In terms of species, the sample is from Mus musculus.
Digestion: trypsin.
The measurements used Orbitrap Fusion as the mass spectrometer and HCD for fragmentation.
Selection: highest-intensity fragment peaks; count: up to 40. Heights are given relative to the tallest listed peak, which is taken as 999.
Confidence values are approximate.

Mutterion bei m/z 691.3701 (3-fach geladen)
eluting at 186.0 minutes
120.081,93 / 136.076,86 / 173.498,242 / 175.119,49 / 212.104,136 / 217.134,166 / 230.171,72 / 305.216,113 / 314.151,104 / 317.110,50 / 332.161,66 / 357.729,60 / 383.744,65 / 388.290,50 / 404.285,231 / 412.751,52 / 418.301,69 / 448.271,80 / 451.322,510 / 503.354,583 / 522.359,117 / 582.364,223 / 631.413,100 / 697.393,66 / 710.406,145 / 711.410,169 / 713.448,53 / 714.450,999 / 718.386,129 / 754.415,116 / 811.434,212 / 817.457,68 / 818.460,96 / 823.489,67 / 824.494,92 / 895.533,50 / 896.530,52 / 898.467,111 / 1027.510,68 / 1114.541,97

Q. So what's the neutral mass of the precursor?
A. (m/z − 1.00728) × 3 = 2071.088 Da.

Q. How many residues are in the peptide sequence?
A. 14 amino acid residues.

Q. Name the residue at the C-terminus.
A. Lysine [K].

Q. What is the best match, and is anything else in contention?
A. [TMTpro]-VVPNPFSESGGDMK[TMTpro]
Estimated confidence: 99%
Other contenders: none close

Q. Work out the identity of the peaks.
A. imm F = 120.081, internal PN = 212.104, whole tag = 305.216, internal PFS-18 = 314.151, internal SGGD = 317.110, internal PFS = 332.161, b1 = 404.285, y1 = 451.322, b2 = 503.354, y2 = 582.364, y3 = 697.393, b4 = 714.450, y4 = 754.415, y5 = 811.434, y6 = 898.467, y7 = 1027.510, y8 = 1114.541
Apparently also in the isolation window: [TMTpro]-IYELAAGGTAVGTGLNTR, 3+, precursor 690.05. Ions: y1 = 175.119, b3 = 710.406, y7 = 718.386, y8 = 817.457, b4 = 823.489